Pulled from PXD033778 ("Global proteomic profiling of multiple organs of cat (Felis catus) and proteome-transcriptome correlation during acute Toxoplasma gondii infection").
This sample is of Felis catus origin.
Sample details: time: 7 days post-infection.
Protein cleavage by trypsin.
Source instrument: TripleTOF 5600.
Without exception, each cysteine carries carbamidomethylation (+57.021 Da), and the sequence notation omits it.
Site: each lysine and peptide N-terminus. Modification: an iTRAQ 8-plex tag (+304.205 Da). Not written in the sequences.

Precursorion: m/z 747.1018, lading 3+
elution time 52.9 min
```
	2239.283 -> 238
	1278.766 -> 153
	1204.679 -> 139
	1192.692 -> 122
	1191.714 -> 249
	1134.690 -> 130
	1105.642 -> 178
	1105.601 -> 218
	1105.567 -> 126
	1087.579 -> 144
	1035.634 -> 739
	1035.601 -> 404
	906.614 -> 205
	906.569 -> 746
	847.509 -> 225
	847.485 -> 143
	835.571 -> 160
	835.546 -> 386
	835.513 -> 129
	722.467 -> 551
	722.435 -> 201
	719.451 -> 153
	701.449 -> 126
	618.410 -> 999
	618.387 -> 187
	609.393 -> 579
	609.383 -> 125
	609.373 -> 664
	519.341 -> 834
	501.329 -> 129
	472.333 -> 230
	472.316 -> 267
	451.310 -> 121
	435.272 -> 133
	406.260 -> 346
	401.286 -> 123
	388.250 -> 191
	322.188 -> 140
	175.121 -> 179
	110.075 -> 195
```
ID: TLVTQNSGVEALIHAILR, probability 99%
Calculated monoisotopic mass: 2238.3003 Da
Precursor error: -7.5 ppm
Share of listed intensity explained: 58%
Protein: Junction plakoglobin (JUP, A0ABI8A071)
Organism: Felis catus
Measured neutral mass: 2238.284 Da
Order taken from the database: E10-A11
Annotated peaks: y1 = 175.121; int(IHA) = 322.188; y3 = 401.286; b1 = 406.260; int(ALIH) = 435.272; y4 = 472.316; b2-H2O = 501.329; b2 = 519.341; y5 = 609.383; b3 = 618.410; b4-H2O = 701.449; b4 = 719.451; y6 = 722.467; y7 = 835.546; b5 = 847.509; y9 = 1035.634; b8 = 1105.601; y10 = 1134.690; y11 = 1191.714; b9 = 1204.679; y12 = 1278.766; prec = 2239.283